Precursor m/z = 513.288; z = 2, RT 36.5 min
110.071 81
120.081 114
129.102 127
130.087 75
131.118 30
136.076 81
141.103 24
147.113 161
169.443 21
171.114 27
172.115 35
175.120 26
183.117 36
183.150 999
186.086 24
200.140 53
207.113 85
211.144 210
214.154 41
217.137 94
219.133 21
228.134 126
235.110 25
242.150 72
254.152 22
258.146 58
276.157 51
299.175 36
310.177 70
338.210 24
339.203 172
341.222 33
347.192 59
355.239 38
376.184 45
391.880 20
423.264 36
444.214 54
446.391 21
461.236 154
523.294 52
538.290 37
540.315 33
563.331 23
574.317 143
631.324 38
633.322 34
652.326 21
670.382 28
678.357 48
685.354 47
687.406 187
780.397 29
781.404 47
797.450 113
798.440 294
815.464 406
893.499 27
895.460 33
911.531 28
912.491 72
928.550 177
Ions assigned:
120.081 → immonium F
129.102 → y1-H2O
130.087 → y1-NH3
136.076 → immonium Y
147.113 → y1
200.140 → a2
228.134 → b2
310.177 → y2
341.222 → b3
423.264 → y3
538.290 → y4
685.354 → y5
781.404 → y6-NH3
798.440 → y6
895.460 → y7-NH3
912.491 → y7
Shortlist:
1. INIFDIYK: 0.90
2. LNIFDIYK: 0.05
These differ only by I and L, which have the same mass.
Mods: none
Chemical formula: C50H76N10O13
Calculated mass: 1024.5593 Da
Bond coverage: 7 of 7
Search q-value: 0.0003

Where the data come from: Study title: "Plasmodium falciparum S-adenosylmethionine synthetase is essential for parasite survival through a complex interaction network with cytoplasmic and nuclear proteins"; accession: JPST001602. Enzymatic digestion was performed using trypsin. MS/MS fragmentation: HCD.